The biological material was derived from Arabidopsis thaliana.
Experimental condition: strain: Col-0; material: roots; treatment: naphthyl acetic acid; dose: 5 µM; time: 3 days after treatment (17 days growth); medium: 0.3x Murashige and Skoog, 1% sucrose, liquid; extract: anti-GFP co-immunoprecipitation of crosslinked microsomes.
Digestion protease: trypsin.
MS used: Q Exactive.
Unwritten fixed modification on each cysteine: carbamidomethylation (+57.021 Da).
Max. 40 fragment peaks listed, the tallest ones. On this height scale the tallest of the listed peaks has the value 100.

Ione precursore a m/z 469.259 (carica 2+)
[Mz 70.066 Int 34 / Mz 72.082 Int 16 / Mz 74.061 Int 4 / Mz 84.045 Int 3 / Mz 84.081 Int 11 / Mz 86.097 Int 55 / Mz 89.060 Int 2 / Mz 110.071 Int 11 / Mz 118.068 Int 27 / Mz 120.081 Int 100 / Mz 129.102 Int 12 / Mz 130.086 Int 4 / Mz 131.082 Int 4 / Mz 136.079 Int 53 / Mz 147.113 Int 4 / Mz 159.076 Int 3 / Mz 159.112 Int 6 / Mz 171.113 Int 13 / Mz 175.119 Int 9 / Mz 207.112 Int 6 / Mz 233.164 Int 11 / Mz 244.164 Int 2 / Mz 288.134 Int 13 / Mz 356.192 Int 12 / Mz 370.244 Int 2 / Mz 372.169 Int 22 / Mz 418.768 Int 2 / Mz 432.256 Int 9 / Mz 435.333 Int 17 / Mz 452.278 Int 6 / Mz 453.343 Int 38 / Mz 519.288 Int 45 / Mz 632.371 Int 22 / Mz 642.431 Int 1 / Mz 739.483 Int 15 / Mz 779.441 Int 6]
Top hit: ASFLSSLGR
Est. probability: 50%
Competing matches: ASFISSLGR (prob. 50%)
Observed mass: 936.503 Da
Ion assignments, assuming the first: 175.119 y1; 432.256 y4; 519.288 y5; 632.371 y6; 779.441 y7; 159.076 b2; 288.134 b3-H2O; 131.082 a2; 171.113 LG internal; 86.097 imm(L/I); 120.081 imm(F)